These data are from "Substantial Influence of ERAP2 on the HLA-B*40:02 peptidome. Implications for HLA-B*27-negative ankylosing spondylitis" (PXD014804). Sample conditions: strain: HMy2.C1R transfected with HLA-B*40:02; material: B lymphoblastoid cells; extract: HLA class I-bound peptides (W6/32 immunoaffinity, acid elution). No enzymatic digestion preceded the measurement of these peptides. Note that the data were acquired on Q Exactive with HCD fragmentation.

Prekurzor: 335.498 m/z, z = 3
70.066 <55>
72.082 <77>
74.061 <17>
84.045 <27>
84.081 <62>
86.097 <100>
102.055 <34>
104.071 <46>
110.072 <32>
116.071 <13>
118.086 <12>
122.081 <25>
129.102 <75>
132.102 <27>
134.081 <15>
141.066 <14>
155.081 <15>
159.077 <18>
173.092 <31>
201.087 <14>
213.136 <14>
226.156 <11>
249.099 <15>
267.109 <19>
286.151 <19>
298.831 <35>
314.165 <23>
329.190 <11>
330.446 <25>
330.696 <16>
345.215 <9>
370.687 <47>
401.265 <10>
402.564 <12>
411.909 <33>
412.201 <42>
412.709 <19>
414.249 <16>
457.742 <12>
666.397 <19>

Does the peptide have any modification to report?
Yes, the peptide has oxidation on M7.

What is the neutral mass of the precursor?
Using (m/z − 1.00728) × 3, the mass is 1003.472 Da.

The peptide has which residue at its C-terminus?
Valine (V)

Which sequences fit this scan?
REKNPDM[+15.9949]V
Conf.: 0.95
Alternative assignments: -

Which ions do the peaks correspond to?
118.086 is y1 | 286.151 is b2 | 414.249 is b3 | 370.687 is b6^2 | 314.165 is p-64^3 | 70.066 is imm(P) | 72.082 is imm(V) | 84.045 is imm(E-18) | 84.081 is imm(K-17) | 102.055 is imm(E)

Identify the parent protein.
Eukaryotic translation initiation factor 2 subunit 2 (EIF2S2, P20042), residues 188 to 195.

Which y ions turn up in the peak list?
y1.

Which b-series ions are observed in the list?
b2, b3 and b6.

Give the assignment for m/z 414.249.
The ion observed at m/z 414.249 is b3. It represents the first 3 residues (REK), charge 1+.